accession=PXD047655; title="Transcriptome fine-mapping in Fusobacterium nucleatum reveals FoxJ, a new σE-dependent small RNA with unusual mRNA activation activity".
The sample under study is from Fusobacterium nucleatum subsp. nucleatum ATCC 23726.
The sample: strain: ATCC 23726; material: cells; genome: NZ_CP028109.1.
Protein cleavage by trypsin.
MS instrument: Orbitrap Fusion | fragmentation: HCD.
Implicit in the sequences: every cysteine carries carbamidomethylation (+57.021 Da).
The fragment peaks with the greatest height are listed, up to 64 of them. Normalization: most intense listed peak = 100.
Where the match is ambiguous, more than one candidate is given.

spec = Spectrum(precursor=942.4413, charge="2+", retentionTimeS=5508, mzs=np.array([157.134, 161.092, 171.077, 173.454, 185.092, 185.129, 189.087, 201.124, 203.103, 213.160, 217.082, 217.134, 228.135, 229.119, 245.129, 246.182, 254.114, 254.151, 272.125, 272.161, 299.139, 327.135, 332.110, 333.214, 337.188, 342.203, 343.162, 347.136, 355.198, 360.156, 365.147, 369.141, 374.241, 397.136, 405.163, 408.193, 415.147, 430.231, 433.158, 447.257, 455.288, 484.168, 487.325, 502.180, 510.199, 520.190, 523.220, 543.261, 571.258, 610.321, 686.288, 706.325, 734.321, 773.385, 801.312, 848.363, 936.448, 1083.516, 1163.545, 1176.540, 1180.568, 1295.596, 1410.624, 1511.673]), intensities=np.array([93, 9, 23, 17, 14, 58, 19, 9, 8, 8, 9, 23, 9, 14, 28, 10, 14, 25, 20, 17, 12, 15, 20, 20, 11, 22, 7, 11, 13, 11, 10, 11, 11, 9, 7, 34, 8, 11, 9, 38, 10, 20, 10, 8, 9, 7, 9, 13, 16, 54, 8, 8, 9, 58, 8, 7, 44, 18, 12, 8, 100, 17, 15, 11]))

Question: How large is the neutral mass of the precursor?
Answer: Taking the proton mass 1.00728 off the m/z and then multiplying by 2 gives 1882.868 Da.

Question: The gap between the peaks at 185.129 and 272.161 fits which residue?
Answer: gap=87.032; residue=serine (S); residue mass=87.032

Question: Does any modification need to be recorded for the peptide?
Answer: The answer is no.

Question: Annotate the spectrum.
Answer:
- y_2, 246.182
- y_3, 333.214
- y_4, 447.257
- y_5, 610.321
- y_6, 773.385
- y_7, 936.448
- y_8, 1083.516
- y_9, 1180.568
- y_10, 1295.596
- y_11, 1410.624
- y_12, 1511.673
- b_2, 185.129
- b_3, 272.161
- y_4-NH3, 430.231
- y_9-NH3, 1163.545
- b_3-H2O, 254.151
- b_4-H2O, 355.198
- a_2, 157.134
- internal ST-CO, 161.092
- internal ST-H2O, 171.077
- internal TT-H2O, 185.092
- internal ST, 189.087
- internal LS, 201.124
- internal TT, 203.103
- internal TD, 217.082
- internal PF-CO, 217.134
- internal PF, 245.129
- internal YY-CO, 299.139
- internal YY, 327.135
- internal TDD, 332.110
- internal YNS-H2O, 347.136
- internal DPF, 360.156
- internal YNS, 365.147
- internal STTD, 405.163
- internal PFY, 408.193
- internal TTDD, 433.158
- internal DPFY, 523.220
- internal PFYY, 571.258
- internal PFYYY, 734.321
- internal PFYYYN, 848.363

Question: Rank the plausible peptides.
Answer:
* ALSTTDDPFYYYNSVK | 0.99

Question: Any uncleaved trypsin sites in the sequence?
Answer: None were missed.